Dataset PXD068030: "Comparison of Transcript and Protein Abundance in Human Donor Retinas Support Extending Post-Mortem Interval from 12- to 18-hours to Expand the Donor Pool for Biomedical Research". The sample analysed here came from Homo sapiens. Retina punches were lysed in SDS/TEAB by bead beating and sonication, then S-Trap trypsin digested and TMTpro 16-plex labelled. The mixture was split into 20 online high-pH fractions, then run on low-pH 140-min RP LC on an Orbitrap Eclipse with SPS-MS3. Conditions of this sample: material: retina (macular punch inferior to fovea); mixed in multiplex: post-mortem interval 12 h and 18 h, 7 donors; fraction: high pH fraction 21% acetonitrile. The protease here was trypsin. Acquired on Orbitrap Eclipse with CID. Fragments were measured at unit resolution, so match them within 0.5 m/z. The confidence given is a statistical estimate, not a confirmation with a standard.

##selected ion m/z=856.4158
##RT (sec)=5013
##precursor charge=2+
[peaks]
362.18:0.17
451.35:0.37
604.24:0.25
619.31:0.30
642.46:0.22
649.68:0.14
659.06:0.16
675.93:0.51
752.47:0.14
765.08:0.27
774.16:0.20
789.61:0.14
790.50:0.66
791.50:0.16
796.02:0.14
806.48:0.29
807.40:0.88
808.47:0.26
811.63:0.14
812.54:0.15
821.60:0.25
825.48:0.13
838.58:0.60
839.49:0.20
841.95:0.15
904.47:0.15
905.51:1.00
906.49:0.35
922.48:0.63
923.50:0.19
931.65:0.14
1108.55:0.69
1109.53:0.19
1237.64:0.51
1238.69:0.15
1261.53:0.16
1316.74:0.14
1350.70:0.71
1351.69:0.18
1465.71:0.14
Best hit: (+304.21)-GFNEGLWEIDNN [99%]
Modifications: a TMTpro tag on the N-terminus
Molecular formula: C70[13C]7H111N17[15N]2O25
Theoretical neutral mass: 1710.8174 Da
Precursor mass error: -0.2 ppm
Cleavages seen: 5 of 11
Source protein: PC4 and SFRS1-interacting protein (PSIP1, O75475)
Location: 76-87
Precursor neutral mass: 1710.817 Da
Termini: one end was not made by the enzyme
Order not fixed by the main ion series: G1-E4, G5-L6, I9-D10
Fragment annotation:
604.24,y(5)
790.50,y(6)
752.47,b(4)
922.48,b(6)
1108.55,b(7)
1237.64,b(8)
1465.71,b(10)
904.47,b(6)-H2O
905.51,b(6)-NH3
362.18,y(3) or b(1)
1350.70,b(9) or y(11)
791.50,y(6) iso1
906.49,b(6)-NH3 iso1
923.50,b(6) iso1
1109.53,b(7) iso1
1238.69,b(8) iso1